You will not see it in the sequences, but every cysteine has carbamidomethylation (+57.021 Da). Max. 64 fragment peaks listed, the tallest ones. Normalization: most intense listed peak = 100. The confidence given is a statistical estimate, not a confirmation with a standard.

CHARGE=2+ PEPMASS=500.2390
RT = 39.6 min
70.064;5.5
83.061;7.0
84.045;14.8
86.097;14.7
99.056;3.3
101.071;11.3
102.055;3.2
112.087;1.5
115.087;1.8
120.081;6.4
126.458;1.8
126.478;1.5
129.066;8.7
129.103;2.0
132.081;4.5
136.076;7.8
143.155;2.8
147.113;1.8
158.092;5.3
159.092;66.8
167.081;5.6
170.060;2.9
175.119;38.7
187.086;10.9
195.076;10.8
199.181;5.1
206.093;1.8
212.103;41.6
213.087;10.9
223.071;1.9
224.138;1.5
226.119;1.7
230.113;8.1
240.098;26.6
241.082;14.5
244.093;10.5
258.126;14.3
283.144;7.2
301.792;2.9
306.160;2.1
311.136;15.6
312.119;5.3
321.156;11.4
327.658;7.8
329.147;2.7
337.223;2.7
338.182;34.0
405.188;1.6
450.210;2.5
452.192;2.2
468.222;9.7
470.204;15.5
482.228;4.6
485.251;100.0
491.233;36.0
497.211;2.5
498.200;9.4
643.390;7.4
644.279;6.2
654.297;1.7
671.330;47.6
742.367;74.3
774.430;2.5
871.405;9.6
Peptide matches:
* QEAWFYR 0.99
Modifications: none
Elemental formula: C48H62N12O12
Calculated monoisotopic mass: 998.4610 Da
From protein: Alkaline phosphatase (SMACR_03596, A0A8S9A3T7)
Location: 392-398
Neutral mass: 998.463 Da
Interpreted peaks:
485.25  y3+
742.37  y5+
159.09  imm. W
671.33  y4+
175.12  y1+
491.23  precursor-H2O++
338.18  y2+
240.10  b2-H2O+
311.14  b3-H2O+
84.05  imm. E-H2O
241.08  b2-NH3+
258.13  int AW
321.16  y2-NH3+
101.07  a1+
468.22  y3-NH3+
871.41  y6+
498.20  b4-NH3+
230.11  a2+
136.08  imm. Y
327.66  y4-NH3++
120.08  imm. F
644.28  b5-H2O+
158.09  y1-NH3+
312.12  b3-NH3+
102.06  imm. E
329.15  b3+
497.21  b4-H2O+
112.09  imm. R-NH3

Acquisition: The material is from Sordaria macrospora. Experimental condition: strain: R19027 (wild type); genotype: wild type; genome: PRJNA391581; material: mycelium; time: 7 days; medium: BMM liquid medium; method: trypsin digestion, pH 8. enzyme=trypsin.